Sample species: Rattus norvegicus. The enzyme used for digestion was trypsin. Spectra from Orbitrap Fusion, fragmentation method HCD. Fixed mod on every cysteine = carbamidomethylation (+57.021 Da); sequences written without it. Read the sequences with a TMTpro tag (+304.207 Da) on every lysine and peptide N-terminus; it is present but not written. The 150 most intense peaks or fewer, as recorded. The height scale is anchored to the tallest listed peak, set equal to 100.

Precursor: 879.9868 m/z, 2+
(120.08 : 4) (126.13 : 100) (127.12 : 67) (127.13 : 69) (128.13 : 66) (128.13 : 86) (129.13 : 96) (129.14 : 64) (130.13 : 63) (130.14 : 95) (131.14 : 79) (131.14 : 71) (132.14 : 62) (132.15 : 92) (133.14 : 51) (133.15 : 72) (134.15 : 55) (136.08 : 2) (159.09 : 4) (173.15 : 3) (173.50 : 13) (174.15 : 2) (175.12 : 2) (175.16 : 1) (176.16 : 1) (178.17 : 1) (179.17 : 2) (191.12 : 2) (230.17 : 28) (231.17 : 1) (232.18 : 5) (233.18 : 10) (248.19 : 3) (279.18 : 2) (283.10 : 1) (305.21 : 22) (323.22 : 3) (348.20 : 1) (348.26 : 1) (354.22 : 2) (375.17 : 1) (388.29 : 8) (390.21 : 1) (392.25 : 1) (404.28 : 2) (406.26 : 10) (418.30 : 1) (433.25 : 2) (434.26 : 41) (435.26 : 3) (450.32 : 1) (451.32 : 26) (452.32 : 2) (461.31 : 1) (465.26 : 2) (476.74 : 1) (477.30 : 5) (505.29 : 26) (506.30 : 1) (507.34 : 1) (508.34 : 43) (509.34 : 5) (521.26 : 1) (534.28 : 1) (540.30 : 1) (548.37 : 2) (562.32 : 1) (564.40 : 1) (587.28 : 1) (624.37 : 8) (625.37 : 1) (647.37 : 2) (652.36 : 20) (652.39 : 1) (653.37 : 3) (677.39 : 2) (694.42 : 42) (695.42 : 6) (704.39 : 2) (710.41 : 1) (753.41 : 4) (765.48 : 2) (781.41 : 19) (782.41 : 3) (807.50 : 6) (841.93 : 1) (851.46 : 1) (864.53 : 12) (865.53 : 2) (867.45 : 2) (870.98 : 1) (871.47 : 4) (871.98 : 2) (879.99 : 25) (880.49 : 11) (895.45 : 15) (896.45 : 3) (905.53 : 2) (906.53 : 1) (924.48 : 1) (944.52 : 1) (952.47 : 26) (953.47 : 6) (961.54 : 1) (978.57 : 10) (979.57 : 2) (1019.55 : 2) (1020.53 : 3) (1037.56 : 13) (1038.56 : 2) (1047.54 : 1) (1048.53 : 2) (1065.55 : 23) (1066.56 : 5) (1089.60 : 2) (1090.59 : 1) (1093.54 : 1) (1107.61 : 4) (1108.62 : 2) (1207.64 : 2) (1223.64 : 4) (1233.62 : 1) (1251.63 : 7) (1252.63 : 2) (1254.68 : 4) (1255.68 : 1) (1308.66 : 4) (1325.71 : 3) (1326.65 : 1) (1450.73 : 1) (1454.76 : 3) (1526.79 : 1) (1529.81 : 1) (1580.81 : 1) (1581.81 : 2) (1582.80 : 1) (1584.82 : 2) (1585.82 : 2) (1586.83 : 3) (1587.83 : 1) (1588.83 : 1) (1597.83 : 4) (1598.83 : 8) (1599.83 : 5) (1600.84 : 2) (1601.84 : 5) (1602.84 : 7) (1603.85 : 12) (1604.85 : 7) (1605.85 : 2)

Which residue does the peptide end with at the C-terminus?
K = lysine.

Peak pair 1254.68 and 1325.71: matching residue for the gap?
The distance between the peaks is 71.03, which fits the residue mass of alanine (A), 71.04.

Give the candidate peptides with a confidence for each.
1. EAFENGLWGK	firm

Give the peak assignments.
451.32 = y1+; 508.34 = y2+; 694.42 = y3+; 807.50 = y4+; 864.53 = y5+; 978.57 = y6+; 1107.61 = y7+; 1254.68 = y8+; 1325.71 = y9+; 434.26 = b1+; 505.29 = b2+; 652.36 = b3+; 781.41 = b4+; 895.45 = b5+; 952.47 = b6+; 1065.55 = b7+; 1251.63 = b8+; 1308.66 = b9+; 677.39 = y3-NH3+; 961.54 = y6-NH3+; 1089.60 = y7-H2O+; 1047.54 = b7-H2O+; 1048.53 = b7-NH3+; 1233.62 = b8-H2O+; 406.26 = a1+; 477.30 = a2+; 624.37 = a3+; 753.41 = a4+; 867.45 = a5+; 924.48 = a6+; 1037.56 = a7+; 1223.64 = a8+; 870.98 = p-H2O++; 871.47 = p-NH3++; 879.99 = p++; 120.08 = imm(F); 159.09 = imm(W); 305.21 = intact tag; 126.13 = tag reporter; 127.12 = tag reporter; 127.13 = tag reporter; 128.13 = tag reporter; 128.13 = tag reporter; 129.13 = tag reporter; 129.14 = tag reporter; 130.13 = tag reporter; 130.14 = tag reporter; 131.14 = tag reporter; 131.14 = tag reporter; 132.14 = tag reporter; 132.15 = tag reporter; 133.14 = tag reporter; 133.15 = tag reporter; 134.15 = tag reporter; 435.26 = b1+ M+1; 452.32 = y1+ M+1; 506.30 = b2+ M+1; 509.34 = y2+ M+1; 625.37 = a3+ M+1; 653.37 = b3+ M+1; 695.42 = y3+ M+1; 782.41 = b4+ M+1; 865.53 = y5+ M+1; 871.98 = p-NH3++ M+1; 880.49 = p++ M+1; 896.45 = b5+ M+1; 953.47 = b6+ M+1; 979.57 = y6+ M+1; 1038.56 = a7+ M+1; 1066.56 = b7+ M+1; 1108.62 = y7+ M+1; 1252.63 = b8+ M+1; 1255.68 = y8+ M+1

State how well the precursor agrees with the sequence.
The calculated m/z is 879.9872, so the error is -0.4 ppm.

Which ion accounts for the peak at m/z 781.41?
The signal at m/z 781.41 is annotated b4+: the first 4 residues (EAFE), charge 1+.